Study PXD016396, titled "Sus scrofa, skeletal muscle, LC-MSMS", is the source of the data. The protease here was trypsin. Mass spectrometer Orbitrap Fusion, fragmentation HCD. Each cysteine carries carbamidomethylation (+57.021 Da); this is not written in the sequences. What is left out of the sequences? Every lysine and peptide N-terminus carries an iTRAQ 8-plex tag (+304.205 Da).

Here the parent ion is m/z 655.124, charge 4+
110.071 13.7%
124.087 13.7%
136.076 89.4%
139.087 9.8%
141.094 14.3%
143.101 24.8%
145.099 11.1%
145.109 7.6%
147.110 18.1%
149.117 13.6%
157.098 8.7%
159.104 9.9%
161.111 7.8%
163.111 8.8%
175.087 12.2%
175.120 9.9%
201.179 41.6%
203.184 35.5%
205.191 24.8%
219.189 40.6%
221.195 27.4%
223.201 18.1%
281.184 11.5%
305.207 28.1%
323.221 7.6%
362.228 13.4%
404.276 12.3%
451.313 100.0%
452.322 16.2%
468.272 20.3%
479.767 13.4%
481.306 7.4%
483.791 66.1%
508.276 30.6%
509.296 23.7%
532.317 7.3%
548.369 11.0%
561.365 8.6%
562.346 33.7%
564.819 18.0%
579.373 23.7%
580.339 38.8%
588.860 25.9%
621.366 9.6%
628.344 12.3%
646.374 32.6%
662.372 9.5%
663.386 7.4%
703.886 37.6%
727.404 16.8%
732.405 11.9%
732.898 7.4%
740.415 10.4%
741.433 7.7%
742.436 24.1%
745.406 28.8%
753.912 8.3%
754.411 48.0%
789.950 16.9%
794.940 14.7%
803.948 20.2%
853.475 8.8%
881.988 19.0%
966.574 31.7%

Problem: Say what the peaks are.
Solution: {"y1 +K": 451.31, "y2 +Q": 579.37, "y3 +Y": 742.44, "b3 +NKD": 966.57, "b3^2": 483.79, "b4^2 +P": 532.32, "b5^2 +L": 588.86, "b6^2 +N[Deamidated]": 646.37, "b7^2 +D": 703.89, "b8^2 +T": 754.41, "b9^2 +V": 803.95, "b10^2 +V": 853.48, "b11^2 +G": 881.99, "y2-H2O": 561.37, "y2-NH3": 562.35, "b8-H2O^2": 745.41, "b9-H2O^2": 794.94, "internal VG": 157.10, "imm Y": 136.08}

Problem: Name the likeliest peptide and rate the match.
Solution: NKDPLN[Deamidated]DTVVGLYQK - confident

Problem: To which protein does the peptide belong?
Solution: Myosin-2 (MYH2, Q9TV63), residues 600 to 614; it is shared, with other genes numbering 1.